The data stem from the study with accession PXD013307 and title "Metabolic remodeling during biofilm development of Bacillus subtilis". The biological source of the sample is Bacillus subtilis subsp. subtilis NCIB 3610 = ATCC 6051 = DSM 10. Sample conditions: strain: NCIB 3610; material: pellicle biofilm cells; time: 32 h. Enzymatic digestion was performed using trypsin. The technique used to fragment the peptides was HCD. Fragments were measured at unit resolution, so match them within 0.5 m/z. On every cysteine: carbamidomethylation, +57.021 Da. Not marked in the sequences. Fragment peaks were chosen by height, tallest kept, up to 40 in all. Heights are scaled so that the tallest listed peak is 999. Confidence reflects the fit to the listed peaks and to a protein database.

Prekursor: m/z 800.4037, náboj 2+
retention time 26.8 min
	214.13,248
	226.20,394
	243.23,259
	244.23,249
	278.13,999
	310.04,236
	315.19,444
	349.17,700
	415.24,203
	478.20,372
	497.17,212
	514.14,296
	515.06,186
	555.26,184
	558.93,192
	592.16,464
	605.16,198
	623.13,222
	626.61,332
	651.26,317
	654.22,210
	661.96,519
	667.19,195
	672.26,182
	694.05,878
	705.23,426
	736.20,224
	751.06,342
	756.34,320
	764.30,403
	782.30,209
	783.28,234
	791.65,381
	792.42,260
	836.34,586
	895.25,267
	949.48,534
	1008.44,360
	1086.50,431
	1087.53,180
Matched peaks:
- y2, 278.13
- y3, 349.17
- y4, 478.20
- y5, 592.16
- y6, 705.23
- y7, 836.34
- y8, 949.48
- y9, 1086.50
- y12 2+, 694.05
- y13 2+, 751.06
- b2, 214.13
- b5, 514.14
- b6, 651.26
- b7, 764.30
- b8, 895.25
- b9, 1008.44
- b12 2+, 661.96
- b5-NH3, 497.17
- p-H2O 2+, 791.65
- y9 13C, 1087.53
Sequence: VNKGDHLMINEAMK
Confidence: very high
Mods: none
Precursor error: +1.2 ppm
Intensity explained: 64%
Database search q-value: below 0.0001
From protein: Pyruvate carboxylase (pyc, Q9KWU4)
Protein positions: 1099-1112
Observed mass: 1598.793 Da